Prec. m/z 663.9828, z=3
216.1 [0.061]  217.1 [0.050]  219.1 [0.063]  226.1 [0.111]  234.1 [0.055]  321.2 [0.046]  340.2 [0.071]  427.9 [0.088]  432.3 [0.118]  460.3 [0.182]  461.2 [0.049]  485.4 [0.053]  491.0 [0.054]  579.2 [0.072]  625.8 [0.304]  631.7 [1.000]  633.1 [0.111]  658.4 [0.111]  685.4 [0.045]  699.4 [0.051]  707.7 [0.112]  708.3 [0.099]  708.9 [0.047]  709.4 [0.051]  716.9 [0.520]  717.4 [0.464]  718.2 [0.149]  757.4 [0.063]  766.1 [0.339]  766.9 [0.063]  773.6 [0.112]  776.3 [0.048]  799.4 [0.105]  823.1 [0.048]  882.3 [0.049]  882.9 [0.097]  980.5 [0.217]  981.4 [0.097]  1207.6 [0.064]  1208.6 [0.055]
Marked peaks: 234.1 is y2 +SK; 321.2 is y3 +S; 579.2 is y5 +EE; 427.9 is y7^2 +FK; 717.4 is y12^2; 766.1 is y13^2 +P; 460.3 is b4; 685.4 is b6 +PQ; 799.4 is b7 +N; 485.4 is b9^2 +LG; 980.5 is y9-H3PO4; 491.0 is y9-H3PO4^2; 1207.6 is y11-H3PO4; 708.3 is y12-H2O^2; 773.6 is y14-H3PO4^2; 882.9 is y16-H3PO4^2; 432.3 is y4-H2O or a4; 631.7 is prec-H3PO4^3; 658.4 is prec-H2O^3; 461.2 is b4+i; 981.4 is y9-H3PO4+i; 1208.6 is y11-H3PO4+i
Sequence: KSMIPQNLGS[+79.9663]FKEESSK
Match probability: 90%
Mods: phosphorylation on S10 | Chemical formula: C82H137N22O31PS | Share of listed intensity explained: 64%

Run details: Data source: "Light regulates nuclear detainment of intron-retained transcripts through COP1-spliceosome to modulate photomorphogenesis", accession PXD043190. Sample from Arabidopsis thaliana. The digest was prepared with trypsin. Spectra from Orbitrap Fusion, fragmentation method HCD. Fragment m/z values are accurate only to about 0.5.